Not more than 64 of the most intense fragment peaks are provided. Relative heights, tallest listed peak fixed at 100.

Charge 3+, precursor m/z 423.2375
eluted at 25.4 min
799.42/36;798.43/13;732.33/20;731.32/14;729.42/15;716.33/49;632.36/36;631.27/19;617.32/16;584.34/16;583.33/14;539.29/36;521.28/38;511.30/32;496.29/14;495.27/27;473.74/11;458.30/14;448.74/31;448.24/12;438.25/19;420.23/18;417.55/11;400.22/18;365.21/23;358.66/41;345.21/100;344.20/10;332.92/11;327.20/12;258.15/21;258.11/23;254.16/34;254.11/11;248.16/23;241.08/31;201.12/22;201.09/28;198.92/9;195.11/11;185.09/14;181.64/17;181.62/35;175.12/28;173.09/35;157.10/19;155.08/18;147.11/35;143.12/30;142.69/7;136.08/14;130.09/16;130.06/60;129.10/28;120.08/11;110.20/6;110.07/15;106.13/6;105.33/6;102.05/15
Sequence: PRPSTPSSIPTK
Chance of being right: 99%
Next best: none
PTMs: none
Chemical formula: C55H94N16O18
Monoisotopic mass: 1266.6932 Da
Mass error: -2.0 ppm
Matched intensity: 35%
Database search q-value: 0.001
Observed mass: 1266.691 Da
Order taken from the database: P1-R2, P3-S4
Labelled peaks:
ion	m/z
y3	345.21
b5-H2O	521.28
y6	632.36
b5	539.29
y1	147.11
b2	254.16
a5	511.30
y1-H2O	129.10
y7 2+	365.21
y2	248.16
b4	438.25
b4-H2O	420.23
y1-NH3	130.09
y7	729.42
y4	458.30
y3-H2O	327.20

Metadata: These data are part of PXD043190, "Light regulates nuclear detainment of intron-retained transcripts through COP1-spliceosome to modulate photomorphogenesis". Species: Arabidopsis thaliana. The sample: genotype: DCS2 overexpression (YFP tag); treatment: immunoprecipitation bait DCS2 (YFP tag). The digestion used trypsin. Note that the data were acquired on Orbitrap Fusion with HCD fragmentation.